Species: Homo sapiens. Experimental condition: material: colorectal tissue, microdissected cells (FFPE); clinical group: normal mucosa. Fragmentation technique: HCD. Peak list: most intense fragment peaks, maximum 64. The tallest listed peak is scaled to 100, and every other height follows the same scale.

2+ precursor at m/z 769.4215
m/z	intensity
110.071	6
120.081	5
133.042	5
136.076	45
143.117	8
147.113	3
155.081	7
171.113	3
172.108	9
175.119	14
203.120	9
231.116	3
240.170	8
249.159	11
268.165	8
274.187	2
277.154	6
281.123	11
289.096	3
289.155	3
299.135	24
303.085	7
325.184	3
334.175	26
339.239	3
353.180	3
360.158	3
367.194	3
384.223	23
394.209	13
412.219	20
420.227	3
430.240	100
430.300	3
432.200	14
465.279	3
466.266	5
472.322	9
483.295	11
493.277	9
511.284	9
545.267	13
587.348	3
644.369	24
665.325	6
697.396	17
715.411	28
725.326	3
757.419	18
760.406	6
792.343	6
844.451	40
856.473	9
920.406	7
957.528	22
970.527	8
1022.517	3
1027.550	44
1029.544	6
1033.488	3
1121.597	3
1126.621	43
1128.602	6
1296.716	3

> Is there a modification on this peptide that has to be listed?
Negative.

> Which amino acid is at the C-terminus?
R, that is, arginine.

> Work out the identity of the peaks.
175.119 → y1 +R
430.240 → y4 +PSA
545.267 → y5 +D
757.419 → y7 +LV
970.527 → y9 +NV
1027.550 → y10 +G
1126.621 → y11 +V
1296.716 → y13 +GI
697.396 → y14(2+) +P
299.135 → b4
412.219 → b5 +I
511.284 → b6 +V
281.123 → b4-H2O
394.209 → b5-H2O
493.277 → b6-H2O
665.325 → b8-NH3
384.223 → a5
483.295 → a6
143.117 → internal GI-CO
155.081 → internal GP
171.113 → internal GI
268.165 → internal PGI
325.184 → internal GPGI

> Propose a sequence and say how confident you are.
SGPGIVGNVLVDPSAR
Conf.: secure, 99%
Close rivals: nothing close

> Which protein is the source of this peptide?
Mannose-1-phosphate guanylyltransferase catalytic subunit beta (GMPPB, Q9Y5P6), residues 246 to 261.

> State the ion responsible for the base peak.
It is y4 at m/z 430.240: the last 4 residues (PSAR), charge 1+.

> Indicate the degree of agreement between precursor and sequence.
Error +1.6 ppm vs. calculated m/z 769.4203.

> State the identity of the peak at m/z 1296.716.
The signal at m/z 1296.716 corresponds to y13, namely the last 13 residues (GIVGNVLVDPSAR), charge 1+.